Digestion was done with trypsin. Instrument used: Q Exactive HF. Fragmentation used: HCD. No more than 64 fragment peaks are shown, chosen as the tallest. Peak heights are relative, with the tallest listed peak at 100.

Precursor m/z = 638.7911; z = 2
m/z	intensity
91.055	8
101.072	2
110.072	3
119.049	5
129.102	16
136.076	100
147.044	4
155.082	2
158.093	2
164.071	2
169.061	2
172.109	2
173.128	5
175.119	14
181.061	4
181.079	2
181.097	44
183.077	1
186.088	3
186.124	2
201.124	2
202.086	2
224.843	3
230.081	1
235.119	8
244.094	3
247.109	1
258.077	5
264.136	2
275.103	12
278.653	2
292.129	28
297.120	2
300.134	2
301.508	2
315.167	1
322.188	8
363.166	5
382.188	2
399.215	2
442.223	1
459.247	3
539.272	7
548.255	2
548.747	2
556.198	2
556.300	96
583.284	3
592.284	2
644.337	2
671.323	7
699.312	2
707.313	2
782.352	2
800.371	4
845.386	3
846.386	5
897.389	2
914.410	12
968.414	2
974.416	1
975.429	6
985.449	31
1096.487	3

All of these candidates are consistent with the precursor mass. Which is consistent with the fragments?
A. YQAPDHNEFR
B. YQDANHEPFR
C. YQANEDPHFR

Option C. Series b and y, matched ions: 6 for A, 4 for B and 10 for C.

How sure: 0.99
Fragment annotation:
136.076: immonium Y
556.300: y(4)
985.449: y(8)
292.129: b(2)
175.119: y(1)
914.410: y(7)
275.103: b(2)-17
322.188: y(2)
235.119: int. PH
539.272: y(4)-17
671.323: y(5)
363.166: b(3)
800.371: y(6)
1096.487: y(9)-17
459.247: y(3)
244.094: int. NE
110.072: immonium H
186.088: int. AN
548.747: y(9)-17^2
548.255: y(9)-18^2
264.136: a(2)
158.093: y(1)-17
101.072: immonium Q
782.352: y(6)-18
897.389: y(7)-17
382.188: int. PHF
442.223: y(3)-17